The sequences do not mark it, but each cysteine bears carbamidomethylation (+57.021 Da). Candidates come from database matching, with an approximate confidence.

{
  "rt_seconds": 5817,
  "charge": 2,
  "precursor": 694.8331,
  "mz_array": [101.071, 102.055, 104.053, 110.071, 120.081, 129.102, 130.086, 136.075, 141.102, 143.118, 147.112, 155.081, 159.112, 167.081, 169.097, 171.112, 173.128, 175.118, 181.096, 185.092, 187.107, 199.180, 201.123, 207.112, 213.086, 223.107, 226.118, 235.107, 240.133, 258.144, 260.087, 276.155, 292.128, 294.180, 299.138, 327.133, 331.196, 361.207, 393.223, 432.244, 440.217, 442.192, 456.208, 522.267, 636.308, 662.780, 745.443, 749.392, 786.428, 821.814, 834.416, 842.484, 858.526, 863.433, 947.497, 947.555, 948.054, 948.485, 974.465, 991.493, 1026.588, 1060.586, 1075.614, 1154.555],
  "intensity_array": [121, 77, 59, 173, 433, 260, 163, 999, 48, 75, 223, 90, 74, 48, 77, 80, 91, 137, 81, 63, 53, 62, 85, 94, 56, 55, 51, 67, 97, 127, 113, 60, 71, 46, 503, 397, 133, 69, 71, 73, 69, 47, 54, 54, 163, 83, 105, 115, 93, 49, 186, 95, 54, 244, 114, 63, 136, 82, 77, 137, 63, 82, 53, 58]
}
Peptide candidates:
- FSYQNLNEAFR (near certain, 99%)
Calculated monoisotopic mass: 1387.6521 Da | Error: -0.3 ppm | Cleavages seen: 8 of 10 | Precursor neutral mass: 1387.652 Da
Fragment assignments: 175.12 y1, 393.22 y3, 522.27 y4, 636.31 y5, 749.39 y6, 863.43 y7, 991.49 y8, 1154.56 y9, 235.11 b2, 974.47 y8-NH3, 207.11 a2, 101.07 imm(Q), 102.06 imm(E), 120.08 imm(F), 136.08 imm(Y)
Likely interfering peptide: YYILGSDTIVDK, charge 2, m/z 693.86; its peaks: 147.11 y1, 327.13 b2, 361.21 y3, 440.22 b3, 834.42 y8, 947.50 y9, 1060.59 y10

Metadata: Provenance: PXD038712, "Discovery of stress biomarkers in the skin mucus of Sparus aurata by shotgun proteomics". The sample was prepared from Sparus aurata. The sample: material: skin mucus; treatment: hypoxia. The digestion used trypsin. Analysis was carried out on Q Exactive.